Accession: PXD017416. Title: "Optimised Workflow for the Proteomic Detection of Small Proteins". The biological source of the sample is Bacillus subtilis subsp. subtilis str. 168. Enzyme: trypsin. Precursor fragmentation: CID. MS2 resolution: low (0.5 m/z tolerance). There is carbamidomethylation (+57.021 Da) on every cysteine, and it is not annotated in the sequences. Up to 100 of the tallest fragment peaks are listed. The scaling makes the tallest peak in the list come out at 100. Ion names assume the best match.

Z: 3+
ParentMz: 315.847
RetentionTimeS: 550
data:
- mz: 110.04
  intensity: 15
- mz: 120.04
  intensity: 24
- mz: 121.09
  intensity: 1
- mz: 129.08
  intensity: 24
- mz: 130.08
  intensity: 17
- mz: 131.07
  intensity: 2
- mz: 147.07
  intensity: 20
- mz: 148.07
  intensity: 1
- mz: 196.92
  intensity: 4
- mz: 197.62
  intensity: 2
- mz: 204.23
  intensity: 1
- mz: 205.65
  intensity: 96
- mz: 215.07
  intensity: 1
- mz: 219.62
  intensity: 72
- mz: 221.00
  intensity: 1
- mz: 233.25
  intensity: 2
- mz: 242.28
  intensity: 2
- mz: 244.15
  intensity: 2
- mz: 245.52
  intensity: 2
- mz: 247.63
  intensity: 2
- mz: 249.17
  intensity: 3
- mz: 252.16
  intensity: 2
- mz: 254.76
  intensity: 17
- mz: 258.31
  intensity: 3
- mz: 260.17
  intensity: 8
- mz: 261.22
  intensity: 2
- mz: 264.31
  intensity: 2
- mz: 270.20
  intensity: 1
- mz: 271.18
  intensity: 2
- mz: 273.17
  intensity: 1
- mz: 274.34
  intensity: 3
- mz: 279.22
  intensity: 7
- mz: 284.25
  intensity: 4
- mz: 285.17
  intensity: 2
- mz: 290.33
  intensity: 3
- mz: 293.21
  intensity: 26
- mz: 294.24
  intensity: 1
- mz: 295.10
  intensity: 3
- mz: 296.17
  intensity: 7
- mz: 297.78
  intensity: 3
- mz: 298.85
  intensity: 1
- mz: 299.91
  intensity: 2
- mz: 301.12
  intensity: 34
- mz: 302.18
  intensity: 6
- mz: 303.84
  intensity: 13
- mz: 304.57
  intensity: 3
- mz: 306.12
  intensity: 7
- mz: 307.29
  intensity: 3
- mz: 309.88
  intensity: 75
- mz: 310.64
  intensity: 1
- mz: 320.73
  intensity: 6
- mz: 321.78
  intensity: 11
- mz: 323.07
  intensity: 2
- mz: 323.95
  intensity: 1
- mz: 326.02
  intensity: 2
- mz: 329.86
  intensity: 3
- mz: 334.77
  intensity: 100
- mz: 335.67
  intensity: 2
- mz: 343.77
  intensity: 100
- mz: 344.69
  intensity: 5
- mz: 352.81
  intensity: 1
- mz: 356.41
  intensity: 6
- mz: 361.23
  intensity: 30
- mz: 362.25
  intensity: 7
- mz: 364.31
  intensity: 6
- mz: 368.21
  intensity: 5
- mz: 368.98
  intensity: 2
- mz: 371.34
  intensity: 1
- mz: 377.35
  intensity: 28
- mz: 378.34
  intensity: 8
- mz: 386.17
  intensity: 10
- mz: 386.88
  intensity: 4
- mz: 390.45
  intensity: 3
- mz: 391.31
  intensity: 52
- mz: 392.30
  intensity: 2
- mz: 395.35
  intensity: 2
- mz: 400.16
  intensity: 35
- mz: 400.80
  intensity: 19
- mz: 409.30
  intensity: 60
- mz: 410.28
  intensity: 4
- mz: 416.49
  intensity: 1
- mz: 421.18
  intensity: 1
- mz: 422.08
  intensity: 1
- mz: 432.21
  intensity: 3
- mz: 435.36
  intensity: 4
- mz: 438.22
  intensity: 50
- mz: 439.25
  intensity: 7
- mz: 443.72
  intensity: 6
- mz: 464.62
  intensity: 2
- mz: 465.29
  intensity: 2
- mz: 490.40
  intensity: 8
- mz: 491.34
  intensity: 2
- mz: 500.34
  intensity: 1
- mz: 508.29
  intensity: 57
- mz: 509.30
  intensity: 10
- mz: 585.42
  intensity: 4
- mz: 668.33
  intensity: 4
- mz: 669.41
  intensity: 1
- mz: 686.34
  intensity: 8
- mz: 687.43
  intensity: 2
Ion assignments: 147.07 (y1 +K), 260.17 (y2 +L), 361.23 (y3 +T), 508.29 (y4 +F), 254.76 (y4++), 301.12 (b3 +RSG), 438.22 (b4 +H), 219.62 (b4++), 293.21 (b5++ +F), 686.34 (b6 +T), 343.77 (b6++), 400.16 (b7++ +L), 386.17 (y7-H2O++), 668.33 (b6-H2O), 334.77 (b6-H2O++), 391.31 (b7-H2O++), 129.08 (a1 or y1-H2O), 309.88 (p-H2O+++), 110.04 (imm(H)), 120.04 (imm(F)), 362.25 (y3 isotope), 439.25 (b4 isotope), 509.30 (y4 isotope), 669.41 (b6-H2O isotope), 687.43 (b6 isotope)
Best hit: RSGHFTLK
Estimated probability: 0.99
Modified residues: none | Formula: C42H68N14O11 | Matched intensity: 64% | Bond coverage: 5 of 7 | From protein: Amidophosphoribosyltransferase (purF, P00497) | Residues: 148-155